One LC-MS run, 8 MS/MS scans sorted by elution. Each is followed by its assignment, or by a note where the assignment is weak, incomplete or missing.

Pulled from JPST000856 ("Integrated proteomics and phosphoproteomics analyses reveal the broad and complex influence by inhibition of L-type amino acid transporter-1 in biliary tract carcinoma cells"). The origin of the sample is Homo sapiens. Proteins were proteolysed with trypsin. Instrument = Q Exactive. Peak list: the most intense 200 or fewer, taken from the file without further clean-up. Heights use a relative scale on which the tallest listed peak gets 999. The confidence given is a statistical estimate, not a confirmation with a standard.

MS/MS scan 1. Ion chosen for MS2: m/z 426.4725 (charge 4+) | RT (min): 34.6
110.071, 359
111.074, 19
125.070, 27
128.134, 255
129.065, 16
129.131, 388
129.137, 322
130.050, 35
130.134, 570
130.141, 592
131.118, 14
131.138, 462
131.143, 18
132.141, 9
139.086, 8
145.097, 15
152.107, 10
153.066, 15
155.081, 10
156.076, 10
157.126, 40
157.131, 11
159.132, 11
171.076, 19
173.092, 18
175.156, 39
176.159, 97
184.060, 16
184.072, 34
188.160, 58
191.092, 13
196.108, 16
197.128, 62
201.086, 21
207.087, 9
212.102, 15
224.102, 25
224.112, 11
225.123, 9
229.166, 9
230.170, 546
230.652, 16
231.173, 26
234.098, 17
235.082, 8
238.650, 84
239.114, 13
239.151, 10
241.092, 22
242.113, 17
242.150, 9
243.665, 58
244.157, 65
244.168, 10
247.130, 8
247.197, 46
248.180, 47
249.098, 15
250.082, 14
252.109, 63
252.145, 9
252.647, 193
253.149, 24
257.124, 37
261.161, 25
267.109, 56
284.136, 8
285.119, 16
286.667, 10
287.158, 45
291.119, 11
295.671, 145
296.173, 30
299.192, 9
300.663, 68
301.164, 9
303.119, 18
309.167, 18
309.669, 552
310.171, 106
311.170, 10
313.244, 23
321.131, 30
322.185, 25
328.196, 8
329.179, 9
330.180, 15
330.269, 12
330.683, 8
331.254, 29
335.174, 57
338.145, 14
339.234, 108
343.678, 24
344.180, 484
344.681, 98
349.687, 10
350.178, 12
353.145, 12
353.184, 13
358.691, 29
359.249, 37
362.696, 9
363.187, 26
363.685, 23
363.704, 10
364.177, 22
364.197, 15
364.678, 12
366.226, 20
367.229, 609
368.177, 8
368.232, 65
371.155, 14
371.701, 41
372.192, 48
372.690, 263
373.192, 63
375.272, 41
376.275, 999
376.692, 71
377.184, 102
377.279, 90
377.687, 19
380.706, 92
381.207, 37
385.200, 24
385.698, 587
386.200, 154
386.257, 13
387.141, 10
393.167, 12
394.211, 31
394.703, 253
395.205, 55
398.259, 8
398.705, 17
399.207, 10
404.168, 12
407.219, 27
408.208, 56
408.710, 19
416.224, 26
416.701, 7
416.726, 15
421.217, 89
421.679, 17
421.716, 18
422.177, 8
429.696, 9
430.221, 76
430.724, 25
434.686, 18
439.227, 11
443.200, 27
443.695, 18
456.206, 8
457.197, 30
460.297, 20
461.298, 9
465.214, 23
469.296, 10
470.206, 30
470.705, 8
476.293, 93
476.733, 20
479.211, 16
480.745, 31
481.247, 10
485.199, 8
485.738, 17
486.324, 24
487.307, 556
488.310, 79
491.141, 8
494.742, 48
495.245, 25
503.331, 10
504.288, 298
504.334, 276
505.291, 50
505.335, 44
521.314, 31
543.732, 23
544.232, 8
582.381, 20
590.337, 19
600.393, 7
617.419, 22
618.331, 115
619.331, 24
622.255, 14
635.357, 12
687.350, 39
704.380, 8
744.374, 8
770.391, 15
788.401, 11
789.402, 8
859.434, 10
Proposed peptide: [+229.1629]-HHNS[+79.9663]TAELQK[+229.1629]
Match probability: 95%
Next best: [+229.1629]-HHNST[+79.9663]AELQK[+229.1629] (5%)
These differ only in where the modification sits.
Annotation for the first candidate: H immonium (110.071); H immonium isotope (111.074); reporter ion (128.134); reporter ion (129.131); reporter ion (129.137); reporter ion (130.134); reporter ion (130.141); reporter ion (131.138); reporter ion (131.143); reporter ion isotope (132.141); TA-CO internal (145.097); TA-H2O internal (155.081); TA internal (173.092); AE internal (201.086); HN-CO internal (224.112); cleaved tag (230.170); cleaved tag isotope (231.173); LQ internal (242.150); y2-NH3++ (244.157); HN internal (252.109); b2++ (252.647); b2++ isotope (253.149); b3-H2O++ (300.663); b3-H2O++ isotope (301.164); b3++ (309.669); b3++ isotope (310.171); a1 (339.234); b4-H3PO4++ (344.180); b4-H3PO4++ isotope (344.681); y1-NH3 (359.249); b1 (367.229); b1 isotope (368.232); y1 (376.275); y1 isotope (377.279); b4++ (393.167); b5-H3PO4++ (394.703); b5-H3PO4++ isotope (395.205); b6-H3PO4++ (430.221); b6-H3PO4++ isotope (430.724); b5-H2O++ (434.686); b9+++ (443.200); b5++ (443.695); b6-H2O++ (470.206); b6-H2O++ isotope (470.705); a2 (476.293); b6++ (479.211); y2-H2O (486.324); y2-NH3 (487.307); y2-NH3 isotope (488.310); b7-H3PO4++ (494.742); b7-H3PO4++ isotope (495.245); b2 (504.288); y2 (504.334); b2 isotope (505.291); y2 isotope (505.335); b7++ (543.732); b7++ isotope (544.232); a3 (590.337); y3-NH3 (600.393); y3 (617.419); b3 (618.331); b3 isotope (619.331); b4-H3PO4 (687.350); b5-H3PO4 (788.401); b5-H3PO4 isotope (789.402); b6-H3PO4 (859.434)

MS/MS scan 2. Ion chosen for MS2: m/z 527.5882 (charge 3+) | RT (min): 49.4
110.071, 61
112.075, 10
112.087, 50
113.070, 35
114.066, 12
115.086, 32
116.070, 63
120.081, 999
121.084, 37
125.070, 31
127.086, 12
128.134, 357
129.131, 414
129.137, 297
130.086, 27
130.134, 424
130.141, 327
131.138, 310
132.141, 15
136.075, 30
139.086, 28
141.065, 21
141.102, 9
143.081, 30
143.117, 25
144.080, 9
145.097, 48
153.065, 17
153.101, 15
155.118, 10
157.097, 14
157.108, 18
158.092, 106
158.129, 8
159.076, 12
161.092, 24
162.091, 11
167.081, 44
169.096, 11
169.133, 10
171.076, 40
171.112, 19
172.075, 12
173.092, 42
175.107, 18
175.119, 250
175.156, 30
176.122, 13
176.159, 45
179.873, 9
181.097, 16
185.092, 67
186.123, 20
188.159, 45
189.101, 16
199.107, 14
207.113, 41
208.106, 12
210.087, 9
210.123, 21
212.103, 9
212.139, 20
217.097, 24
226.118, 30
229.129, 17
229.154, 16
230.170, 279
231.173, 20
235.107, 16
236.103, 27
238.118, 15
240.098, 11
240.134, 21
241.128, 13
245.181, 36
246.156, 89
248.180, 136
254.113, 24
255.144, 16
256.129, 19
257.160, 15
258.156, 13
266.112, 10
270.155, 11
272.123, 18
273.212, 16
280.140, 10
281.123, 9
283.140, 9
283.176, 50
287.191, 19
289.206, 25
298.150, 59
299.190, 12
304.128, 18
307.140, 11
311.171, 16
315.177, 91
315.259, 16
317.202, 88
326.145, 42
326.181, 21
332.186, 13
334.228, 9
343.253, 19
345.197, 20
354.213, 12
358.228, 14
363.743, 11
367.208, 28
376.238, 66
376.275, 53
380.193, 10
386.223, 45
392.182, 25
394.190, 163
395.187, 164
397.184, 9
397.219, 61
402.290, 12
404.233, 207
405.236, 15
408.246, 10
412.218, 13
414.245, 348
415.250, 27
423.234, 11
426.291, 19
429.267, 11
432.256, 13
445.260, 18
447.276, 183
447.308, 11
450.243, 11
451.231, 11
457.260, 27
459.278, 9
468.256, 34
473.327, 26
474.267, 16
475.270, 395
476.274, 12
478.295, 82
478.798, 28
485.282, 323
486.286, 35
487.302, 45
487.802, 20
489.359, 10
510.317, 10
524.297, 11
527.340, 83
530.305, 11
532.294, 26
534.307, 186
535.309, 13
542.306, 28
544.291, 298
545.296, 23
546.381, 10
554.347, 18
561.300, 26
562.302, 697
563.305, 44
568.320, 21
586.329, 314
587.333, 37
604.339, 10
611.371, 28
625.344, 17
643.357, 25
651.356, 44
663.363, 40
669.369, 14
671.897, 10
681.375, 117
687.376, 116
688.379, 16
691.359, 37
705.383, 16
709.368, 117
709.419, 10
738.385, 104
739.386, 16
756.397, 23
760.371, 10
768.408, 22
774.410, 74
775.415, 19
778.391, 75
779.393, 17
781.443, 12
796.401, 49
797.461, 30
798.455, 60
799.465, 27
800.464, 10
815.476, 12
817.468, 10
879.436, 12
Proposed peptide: [+229.1629]-SSASFSTTAVS[+79.9663]AR
Match probability: 99%
Annotation: R-NH3 immonium (112.087); F immonium (120.081); F immonium isotope (121.084); reporter ion (128.134); reporter ion (129.131); reporter ion (129.137); reporter ion (130.134); reporter ion (130.141); reporter ion (131.138); reporter ion isotope (132.141); SA-H2O internal (141.065); AV-CO internal (143.117); TA-CO internal (145.097); y1-H2O (157.108); y1-NH3 (158.092); SA internal (159.076); AV internal (171.112); TA internal (173.092); y1 (175.119); y1 isotope (176.122); SF-CO internal (207.113); SF-H2O internal (217.097); y2-NH3 (229.129); cleaved tag (230.170); cleaved tag isotope (231.173); SF internal (235.107); y2 (246.156); a1 (289.206); y3-H3PO4 (315.177); b1 (317.202); a2 (376.238); b2-H2O (386.223); b2 (404.233); b2 isotope (405.236); y4-H3PO4 (414.245); y4-H3PO4 isotope (415.250); a3 (447.276); b3-H2O (457.260); b3 (475.270); b3 isotope (476.274); y5-H3PO4 (485.282); y5-H3PO4 isotope (486.286); a4 (534.307); a4 isotope (535.309); b4-H2O (544.291); b4-H2O isotope (545.296); b4 (562.302); b4 isotope (563.305); y6-H3PO4 (586.329); y6-H3PO4 isotope (587.333); a5 (681.375); y7-H3PO4 (687.376); y7-H3PO4 isotope (688.379); b5-H2O (691.359); b5 (709.368); a6 (768.408); y8-H3PO4 (774.410); y8-H3PO4 isotope (775.415); b6-H2O (778.391); b6-H2O isotope (779.393); b6 (796.401); b7-H2O (879.436)

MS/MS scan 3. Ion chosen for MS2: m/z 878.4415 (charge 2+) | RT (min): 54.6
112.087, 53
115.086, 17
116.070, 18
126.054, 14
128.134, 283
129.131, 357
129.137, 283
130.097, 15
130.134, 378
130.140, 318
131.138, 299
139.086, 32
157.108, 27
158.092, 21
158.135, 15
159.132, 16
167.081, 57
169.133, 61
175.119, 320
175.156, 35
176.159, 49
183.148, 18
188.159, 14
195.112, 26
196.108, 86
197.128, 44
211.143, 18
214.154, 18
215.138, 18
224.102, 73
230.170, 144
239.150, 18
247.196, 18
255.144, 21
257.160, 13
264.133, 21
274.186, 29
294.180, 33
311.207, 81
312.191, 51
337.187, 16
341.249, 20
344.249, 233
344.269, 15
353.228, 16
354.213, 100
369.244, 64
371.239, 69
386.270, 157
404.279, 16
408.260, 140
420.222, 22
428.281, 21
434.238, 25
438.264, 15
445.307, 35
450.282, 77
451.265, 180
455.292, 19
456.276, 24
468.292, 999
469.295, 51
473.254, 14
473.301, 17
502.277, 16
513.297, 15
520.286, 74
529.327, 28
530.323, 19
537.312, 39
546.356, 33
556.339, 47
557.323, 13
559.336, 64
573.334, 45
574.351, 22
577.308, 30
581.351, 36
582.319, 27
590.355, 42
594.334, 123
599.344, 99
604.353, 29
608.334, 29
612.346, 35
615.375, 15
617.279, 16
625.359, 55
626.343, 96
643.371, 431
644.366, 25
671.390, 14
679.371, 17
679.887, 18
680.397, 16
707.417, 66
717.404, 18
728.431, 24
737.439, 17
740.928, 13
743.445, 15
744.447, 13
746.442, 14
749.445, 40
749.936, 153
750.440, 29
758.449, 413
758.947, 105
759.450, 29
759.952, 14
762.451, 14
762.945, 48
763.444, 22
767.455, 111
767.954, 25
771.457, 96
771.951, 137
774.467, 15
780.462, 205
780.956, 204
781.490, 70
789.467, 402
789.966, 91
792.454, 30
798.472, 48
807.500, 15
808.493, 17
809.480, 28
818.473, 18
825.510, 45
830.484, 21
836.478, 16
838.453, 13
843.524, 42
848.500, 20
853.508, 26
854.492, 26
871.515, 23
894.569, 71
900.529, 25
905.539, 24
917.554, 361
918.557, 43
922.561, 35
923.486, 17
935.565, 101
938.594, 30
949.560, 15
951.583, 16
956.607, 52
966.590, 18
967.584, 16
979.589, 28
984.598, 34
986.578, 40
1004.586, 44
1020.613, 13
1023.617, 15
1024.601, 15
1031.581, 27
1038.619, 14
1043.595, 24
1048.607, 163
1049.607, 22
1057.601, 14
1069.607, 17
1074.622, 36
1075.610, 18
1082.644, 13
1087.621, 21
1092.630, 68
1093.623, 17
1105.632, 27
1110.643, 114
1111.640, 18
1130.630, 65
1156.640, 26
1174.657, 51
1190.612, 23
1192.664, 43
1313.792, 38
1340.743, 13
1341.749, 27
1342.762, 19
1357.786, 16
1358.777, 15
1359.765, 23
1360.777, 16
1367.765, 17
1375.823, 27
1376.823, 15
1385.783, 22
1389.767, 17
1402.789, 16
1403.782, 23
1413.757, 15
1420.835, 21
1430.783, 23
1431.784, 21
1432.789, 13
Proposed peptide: [+229.1629]-RSTS[+79.9663]PIIGS[+79.9663]PPVR
Match probability: 80%
Next best: [+229.1629]-RS[+79.9663]TSPIIGS[+79.9663]PPVR (10%); [+229.1629]-RST[+79.9663]SPIIGS[+79.9663]PPVR (10%)
These differ only in where the modification sits.
Annotation for the first candidate: R-NH3 immonium (112.087); reporter ion (128.134); reporter ion (129.131); reporter ion (129.137); reporter ion (130.134); reporter ion (130.140); reporter ion (131.138); y1-H2O (157.108); y1-NH3 (158.092); y1 (175.119); cleaved tag (230.170); y2-NH3 (257.160); y2 (274.186); PPV internal (294.180); y3-H2O (353.228); y3-NH3 (354.213); y3 (371.239); b1 (386.270); a2 (445.307); y4-H2O (450.282); y4-NH3 (451.265); b2-H2O (455.292); b2-NH3 (456.276); y4 (468.292); y4 isotope (469.295); b2 (473.301); y5-H3PO4 (537.312); a3 (546.356); b3-H2O (556.339); b3-NH3 (557.323); b3 (574.351); y6-H3PO4 (594.334); y5-H2O (617.279); b4-H3PO4 (643.371); y7-H3PO4 (707.417); b6-H3PO4 (853.508); y9-H3PO4 (917.554); y9-H3PO4 isotope (918.557); b7-H3PO4 (966.590); b8-H3PO4 (1023.617); b9-H3PO4 (1190.612)

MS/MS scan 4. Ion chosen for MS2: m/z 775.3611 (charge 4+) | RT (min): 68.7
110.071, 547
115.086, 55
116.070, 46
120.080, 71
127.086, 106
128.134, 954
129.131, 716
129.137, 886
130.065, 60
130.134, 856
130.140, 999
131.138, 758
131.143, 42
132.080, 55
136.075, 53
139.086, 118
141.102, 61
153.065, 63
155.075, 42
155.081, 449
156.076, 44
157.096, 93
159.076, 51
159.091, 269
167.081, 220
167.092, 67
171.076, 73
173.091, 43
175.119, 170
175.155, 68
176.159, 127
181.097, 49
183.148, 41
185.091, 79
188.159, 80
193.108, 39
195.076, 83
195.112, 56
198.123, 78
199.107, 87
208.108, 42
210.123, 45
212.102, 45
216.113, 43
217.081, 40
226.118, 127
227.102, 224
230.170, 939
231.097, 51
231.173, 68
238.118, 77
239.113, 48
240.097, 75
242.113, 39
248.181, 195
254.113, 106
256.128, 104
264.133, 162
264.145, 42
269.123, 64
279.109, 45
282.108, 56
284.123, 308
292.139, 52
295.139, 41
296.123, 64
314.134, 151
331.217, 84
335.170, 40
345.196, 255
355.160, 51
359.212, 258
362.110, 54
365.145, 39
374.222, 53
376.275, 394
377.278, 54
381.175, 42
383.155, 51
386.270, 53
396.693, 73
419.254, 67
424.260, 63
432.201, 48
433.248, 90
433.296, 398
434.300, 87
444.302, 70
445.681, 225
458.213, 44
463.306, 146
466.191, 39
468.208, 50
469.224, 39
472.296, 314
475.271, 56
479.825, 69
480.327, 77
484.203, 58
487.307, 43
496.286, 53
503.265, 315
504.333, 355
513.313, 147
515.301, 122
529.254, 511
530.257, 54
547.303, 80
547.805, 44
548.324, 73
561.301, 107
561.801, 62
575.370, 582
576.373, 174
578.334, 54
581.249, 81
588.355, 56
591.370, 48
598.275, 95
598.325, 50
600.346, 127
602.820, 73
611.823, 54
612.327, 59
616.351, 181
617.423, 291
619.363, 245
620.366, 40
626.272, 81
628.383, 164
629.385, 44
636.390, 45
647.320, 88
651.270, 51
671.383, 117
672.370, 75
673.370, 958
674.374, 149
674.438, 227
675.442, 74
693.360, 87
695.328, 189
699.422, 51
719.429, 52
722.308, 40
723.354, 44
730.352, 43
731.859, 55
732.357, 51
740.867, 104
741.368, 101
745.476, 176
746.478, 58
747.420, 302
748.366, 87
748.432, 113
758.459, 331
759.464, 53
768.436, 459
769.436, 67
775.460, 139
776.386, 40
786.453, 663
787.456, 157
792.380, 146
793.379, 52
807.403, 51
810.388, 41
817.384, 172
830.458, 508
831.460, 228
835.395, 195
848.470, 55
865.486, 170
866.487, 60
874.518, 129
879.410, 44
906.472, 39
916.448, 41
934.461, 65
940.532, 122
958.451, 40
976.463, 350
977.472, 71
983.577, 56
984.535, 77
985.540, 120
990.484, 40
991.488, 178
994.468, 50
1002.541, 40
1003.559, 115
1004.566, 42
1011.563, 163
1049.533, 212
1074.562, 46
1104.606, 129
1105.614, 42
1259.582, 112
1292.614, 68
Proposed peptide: [+229.1629]-SGELGLPGAPESSTASAPGEPSPPS[+79.9663]PPC[+57.0215]R
Match probability: 90%
Annotation: reporter ion (128.134); reporter ion (129.131); reporter ion (129.137); reporter ion (130.134); reporter ion (130.140); reporter ion (131.138); reporter ion (131.143); y1 (175.119); PGA internal (226.118); cleaved tag (230.170); cleaved tag isotope (231.173); SAP-H2O internal (238.118); SAP internal (256.128); PGE internal (284.123); PES-H2O internal (296.123); PES internal (314.134); GAPE internal (355.160); PPS[+79.9663] internal (362.110); b2 (374.222); PGEP internal (381.175); y7-H3PO4++ (396.693); y3 (432.201); y7++ (445.681); PGEPS internal (468.208); a3 (475.271); b3 (503.265); y4 (529.254); y4 isotope (530.257); a4 (588.355); y5-H3PO4 (598.275); b4 (616.351); b5 (673.370); b5 isotope (674.374); y6-H3PO4 (695.328); a6 (758.459); a6 isotope (759.464); b6-H2O (768.436); b6-H2O isotope (769.436); b6 (786.453); b6 isotope (787.456); y7-H3PO4 (792.380); y7-H3PO4 isotope (793.379); y8-H3PO4 (879.410); b8 (940.532); y9-H3PO4 (976.463); y9-H3PO4 isotope (977.472); b9 (1011.563); y12-H3PO4 (1259.582)

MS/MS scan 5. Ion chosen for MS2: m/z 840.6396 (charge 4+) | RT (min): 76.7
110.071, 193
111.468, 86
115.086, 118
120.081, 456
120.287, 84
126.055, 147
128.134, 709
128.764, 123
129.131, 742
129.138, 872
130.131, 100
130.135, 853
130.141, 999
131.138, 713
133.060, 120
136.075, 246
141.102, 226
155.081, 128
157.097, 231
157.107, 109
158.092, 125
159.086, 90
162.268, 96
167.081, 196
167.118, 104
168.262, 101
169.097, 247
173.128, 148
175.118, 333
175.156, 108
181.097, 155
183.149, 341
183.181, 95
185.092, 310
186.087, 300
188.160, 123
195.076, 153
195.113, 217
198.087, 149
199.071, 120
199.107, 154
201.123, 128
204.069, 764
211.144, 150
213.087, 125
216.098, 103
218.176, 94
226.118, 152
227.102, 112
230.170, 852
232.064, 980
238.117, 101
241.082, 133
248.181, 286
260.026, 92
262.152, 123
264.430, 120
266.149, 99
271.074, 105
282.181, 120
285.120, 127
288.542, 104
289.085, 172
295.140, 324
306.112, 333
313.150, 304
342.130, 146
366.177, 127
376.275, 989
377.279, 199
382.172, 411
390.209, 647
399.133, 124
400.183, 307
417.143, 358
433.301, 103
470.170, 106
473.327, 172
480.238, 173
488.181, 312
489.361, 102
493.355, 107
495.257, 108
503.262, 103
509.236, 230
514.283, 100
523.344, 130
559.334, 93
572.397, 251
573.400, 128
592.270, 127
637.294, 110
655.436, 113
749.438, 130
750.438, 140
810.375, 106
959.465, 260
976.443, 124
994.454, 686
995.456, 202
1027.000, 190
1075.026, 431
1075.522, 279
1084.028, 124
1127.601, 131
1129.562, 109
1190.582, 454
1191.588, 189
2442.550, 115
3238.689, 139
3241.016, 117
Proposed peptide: not identified

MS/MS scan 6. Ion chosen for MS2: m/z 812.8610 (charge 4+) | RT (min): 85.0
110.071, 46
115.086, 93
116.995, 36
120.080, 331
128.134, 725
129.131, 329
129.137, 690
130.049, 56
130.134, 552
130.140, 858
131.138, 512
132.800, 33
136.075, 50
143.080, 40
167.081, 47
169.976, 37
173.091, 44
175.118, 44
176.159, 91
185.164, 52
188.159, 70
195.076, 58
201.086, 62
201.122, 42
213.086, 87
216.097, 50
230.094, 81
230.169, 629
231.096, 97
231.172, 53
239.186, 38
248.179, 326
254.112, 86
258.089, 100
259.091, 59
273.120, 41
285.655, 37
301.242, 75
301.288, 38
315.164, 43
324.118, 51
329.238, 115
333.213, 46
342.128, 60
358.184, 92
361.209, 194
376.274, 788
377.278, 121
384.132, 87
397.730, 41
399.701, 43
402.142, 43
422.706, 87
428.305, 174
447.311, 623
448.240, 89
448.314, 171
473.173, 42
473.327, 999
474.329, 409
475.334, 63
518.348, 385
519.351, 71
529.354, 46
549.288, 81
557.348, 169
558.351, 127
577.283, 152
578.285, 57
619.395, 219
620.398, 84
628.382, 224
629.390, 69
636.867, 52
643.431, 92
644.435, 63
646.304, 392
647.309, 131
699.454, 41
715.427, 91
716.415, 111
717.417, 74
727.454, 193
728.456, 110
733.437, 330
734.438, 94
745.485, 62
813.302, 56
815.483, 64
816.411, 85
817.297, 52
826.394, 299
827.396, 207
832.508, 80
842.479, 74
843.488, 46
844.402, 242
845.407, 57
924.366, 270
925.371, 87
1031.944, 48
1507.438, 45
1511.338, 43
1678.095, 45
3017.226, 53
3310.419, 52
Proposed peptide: [+229.1629]-MSES[+79.9663]PTPC[+57.0215]S[+79.9663]GSSFEETEALVNTAAK[+229.1629]
Match probability: 25%
Next best: [+229.1629]-MSES[+79.9663]PTPC[+57.0215]SGS[+79.9663]SFEETEALVNTAAK[+229.1629] (25%); [+229.1629]-MSES[+79.9663]PTPC[+57.0215]SGSS[+79.9663]FEETEALVNTAAK[+229.1629] (20%); [+229.1629]-MSES[+79.9663]PTPC[+57.0215]SGSSFEET[+79.9663]EALVNTAAK[+229.1629] (15%)
These differ only in where the modification sits.
Annotation for the first candidate: AA-CO internal (115.086); F immonium (120.080); reporter ion (128.134); reporter ion (129.131); reporter ion (129.137); reporter ion (130.134); reporter ion (130.140); reporter ion (131.138); AA internal (143.080); TA internal (173.091); EA internal (201.086); ET-H2O internal (213.086); NT internal (216.097); PC[+57.0215]-CO internal (230.094); cleaved tag (230.169); ET internal (231.096); cleaved tag isotope (231.172); PC[+57.0215] internal (258.089); EE internal (259.091); VNT internal (315.164); a1 (333.213); b1 (361.209); y1 (376.274); y1 isotope (377.278); y2 (447.311); b2 (448.240); y2 isotope (448.314); y3 (518.348); y3 isotope (519.351); a3 (549.288); b3 (577.283); b3 isotope (578.285); y4 (619.395); y4 isotope (620.398); b4-H3PO4 (646.304); b4-H3PO4 isotope (647.309); y5-H2O (715.427); y5-NH3 (716.415); y5-NH3 isotope (717.417); y5 (733.437); y5 isotope (734.438); y6-NH3 (815.483); y6 (832.508); b6-H3PO4 (844.402); b6-H3PO4 isotope (845.407); b6-H2O (924.366); b6-H2O isotope (925.371)

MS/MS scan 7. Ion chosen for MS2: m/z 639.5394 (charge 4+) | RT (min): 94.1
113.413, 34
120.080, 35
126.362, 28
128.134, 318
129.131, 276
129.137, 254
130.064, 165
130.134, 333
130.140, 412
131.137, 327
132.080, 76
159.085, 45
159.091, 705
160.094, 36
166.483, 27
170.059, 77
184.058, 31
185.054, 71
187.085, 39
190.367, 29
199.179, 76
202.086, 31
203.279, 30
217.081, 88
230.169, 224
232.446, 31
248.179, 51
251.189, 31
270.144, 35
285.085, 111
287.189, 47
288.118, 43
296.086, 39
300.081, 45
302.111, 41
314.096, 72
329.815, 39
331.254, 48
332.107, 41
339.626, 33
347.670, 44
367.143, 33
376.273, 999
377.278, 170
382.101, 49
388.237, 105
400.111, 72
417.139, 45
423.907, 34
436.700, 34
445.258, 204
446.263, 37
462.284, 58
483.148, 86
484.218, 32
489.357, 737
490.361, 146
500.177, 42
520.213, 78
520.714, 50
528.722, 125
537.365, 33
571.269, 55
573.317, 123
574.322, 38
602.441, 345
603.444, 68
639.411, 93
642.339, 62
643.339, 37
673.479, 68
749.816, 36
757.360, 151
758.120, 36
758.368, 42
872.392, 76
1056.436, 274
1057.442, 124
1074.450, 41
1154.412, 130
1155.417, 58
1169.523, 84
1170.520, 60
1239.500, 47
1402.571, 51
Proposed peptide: [+229.1629]-GTGQS[+79.9663]DDSDIWDDT[+79.9663]ALIK[+229.1629]
Match probability: 50%
Next best: [+229.1629]-GTGQS[+79.9663]DDS[+79.9663]DIWDDTALIK[+229.1629] (45%)
These differ only in where the modification sits.
Annotation for the first candidate: reporter ion (128.134); reporter ion (129.131); reporter ion (129.137); reporter ion (130.134); reporter ion (130.140); reporter ion (131.137); W immonium (159.091); W immonium isotope (160.094); cleaved tag (230.169); b1 (287.189); WD internal (302.111); y1 (376.273); y1 isotope (377.278); b2 (388.237); WDD internal (417.139); b3 (445.258); b3 isotope (446.263); y2 (489.357); y2 isotope (490.361); b4 (573.317); b4 isotope (574.322); y3 (602.441); y3 isotope (603.444); b5-H3PO4 (642.339); b5-H3PO4 isotope (643.339); y4 (673.479); b6-H3PO4 (757.360); b6-H3PO4 isotope (758.368); b7-H3PO4 (872.392); b9-H3PO4 (1074.450); b9-H2O (1154.412); b9-H2O isotope (1155.417)

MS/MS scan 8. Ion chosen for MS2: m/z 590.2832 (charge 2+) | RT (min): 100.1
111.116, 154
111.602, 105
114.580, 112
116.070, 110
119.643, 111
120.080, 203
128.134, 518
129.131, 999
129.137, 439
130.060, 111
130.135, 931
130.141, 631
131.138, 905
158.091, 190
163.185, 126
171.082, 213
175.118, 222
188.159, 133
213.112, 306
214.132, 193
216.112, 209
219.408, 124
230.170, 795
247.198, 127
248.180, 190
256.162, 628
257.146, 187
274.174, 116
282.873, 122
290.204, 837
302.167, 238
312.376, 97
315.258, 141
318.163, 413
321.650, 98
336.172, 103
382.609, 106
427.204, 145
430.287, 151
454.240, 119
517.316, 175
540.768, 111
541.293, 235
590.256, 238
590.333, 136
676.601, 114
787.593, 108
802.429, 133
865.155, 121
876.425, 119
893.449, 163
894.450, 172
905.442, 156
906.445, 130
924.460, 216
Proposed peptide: unassigned